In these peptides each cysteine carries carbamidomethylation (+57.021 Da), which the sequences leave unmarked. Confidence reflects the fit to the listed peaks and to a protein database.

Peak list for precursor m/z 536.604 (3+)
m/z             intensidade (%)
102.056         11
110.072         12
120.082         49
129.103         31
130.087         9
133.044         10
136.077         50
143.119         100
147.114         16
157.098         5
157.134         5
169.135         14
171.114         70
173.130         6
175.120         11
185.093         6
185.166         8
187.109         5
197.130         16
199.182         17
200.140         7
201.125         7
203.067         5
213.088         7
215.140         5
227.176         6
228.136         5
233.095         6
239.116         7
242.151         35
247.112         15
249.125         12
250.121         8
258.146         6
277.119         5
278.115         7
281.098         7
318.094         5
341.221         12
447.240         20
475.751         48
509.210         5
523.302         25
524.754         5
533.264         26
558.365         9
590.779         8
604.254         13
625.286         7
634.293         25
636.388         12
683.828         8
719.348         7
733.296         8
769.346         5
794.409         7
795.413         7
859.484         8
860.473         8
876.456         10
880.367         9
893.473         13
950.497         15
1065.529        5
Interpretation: GLAVSDN[+0.9840]GPCLGYRK
Confidence: very high
Mods: deamidation on N7; Calculated mass: 1606.7773 Da; Protein: Long-chain-fatty-acid--CoA ligase 5 (ACSL5, Q9ULC5); Species: Homo sapiens; Precursor neutral mass: 1606.790 Da
Fragment annotation:
- y1-H2O, 129.103
- y1-NH3, 130.087
- immonium C(cam), 133.044
- immonium Y, 136.077
- a2, 143.119
- y1, 147.114
- b2, 171.114
- int(VS), 187.109
- int(SD), 203.067
- b3, 242.151
- int(AVS), 258.146
- int(SDN[+0.9840]), 318.094
- b4, 341.221
- y7++, 447.240
- y8++, 475.751
- y4, 523.302
- y9-NH3++, 524.754
- y9++, 533.264
- y10++, 590.779
- y11-H2O++, 625.286
- y11++, 634.293
- y5, 636.388
- y12++, 683.828
- y13++, 719.348
- y7, 893.473
- y8, 950.497
- y9, 1065.529

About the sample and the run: Taxonomy: Homo sapiens. The sample: method: Q Exactive, LC-MS/MS. The enzyme used for digestion was trypsin. Which fragmentation method? HCD.